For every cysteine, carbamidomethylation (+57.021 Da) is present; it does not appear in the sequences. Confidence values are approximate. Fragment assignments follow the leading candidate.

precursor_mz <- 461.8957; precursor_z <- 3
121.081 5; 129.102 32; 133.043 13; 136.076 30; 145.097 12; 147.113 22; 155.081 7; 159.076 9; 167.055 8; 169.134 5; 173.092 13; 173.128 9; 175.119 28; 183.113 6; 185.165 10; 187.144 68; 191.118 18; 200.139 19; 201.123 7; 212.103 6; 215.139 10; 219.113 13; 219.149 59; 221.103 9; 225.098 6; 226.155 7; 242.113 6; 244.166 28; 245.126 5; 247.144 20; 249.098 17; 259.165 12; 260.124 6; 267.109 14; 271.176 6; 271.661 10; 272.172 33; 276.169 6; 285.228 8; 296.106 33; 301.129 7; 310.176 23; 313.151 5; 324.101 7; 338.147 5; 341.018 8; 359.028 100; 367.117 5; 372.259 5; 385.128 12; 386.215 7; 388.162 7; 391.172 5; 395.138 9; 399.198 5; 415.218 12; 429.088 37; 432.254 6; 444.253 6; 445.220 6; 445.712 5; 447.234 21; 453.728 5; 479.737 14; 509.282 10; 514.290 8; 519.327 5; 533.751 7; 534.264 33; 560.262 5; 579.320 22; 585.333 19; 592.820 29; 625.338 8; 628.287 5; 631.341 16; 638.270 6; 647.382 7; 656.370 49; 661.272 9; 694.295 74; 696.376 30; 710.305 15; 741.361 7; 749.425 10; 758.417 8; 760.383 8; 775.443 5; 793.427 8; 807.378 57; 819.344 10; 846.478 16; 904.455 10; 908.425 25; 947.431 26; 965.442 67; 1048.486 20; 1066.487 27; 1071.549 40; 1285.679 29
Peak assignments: 147.113 y1 +K; 310.176 y2 +Y; 447.234 y3 +H; 534.264 y4 +S; 694.295 y5 +C; 807.378 y6 +L; 908.425 y7 +T; 965.442 y8 +G; 1066.487 y9 +T; 533.751 y9(2+); 247.144 b2 +VF; 129.102 y1-18; 445.712 y7-18(2+); 947.431 y8-18; 1048.486 y9-18; 560.262 y10-18(2+); 219.149 a2; 242.113 int. TGT-18; 260.124 int. TGT; 367.117 int. CSH-18; 385.128 int. CSH; 388.162 int. SHY; 133.043 immonium C(cam); 136.076 immonium Y
What it could be:
1. VFATGTLCSHYK [99%]
Chemical formula: C62H94N16O18S
Intensity explained: 36%
Bonds covered: 10 of 11
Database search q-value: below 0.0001
Order not fixed by the main ion series: V1-F2
Apparently also in the isolation window: EHAALEPR, charge 2, m/z 461.74; its peaks: 175.119 y1; 267.109 b2; 272.172 y2; 338.147 b3; 585.333 y5; 656.370 y6; 793.427 y7

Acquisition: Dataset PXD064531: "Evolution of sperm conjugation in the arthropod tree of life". Conditions of this sample: organism: Cuerna striata; material: spermatostyles (pooled from several males); extract: SDS-PAGE gel slice, in-gel tryptic digest; fraction: gel slice 2. Enzyme used for proteolysis: trypsin. Acquired on Orbitrap Fusion Lumos.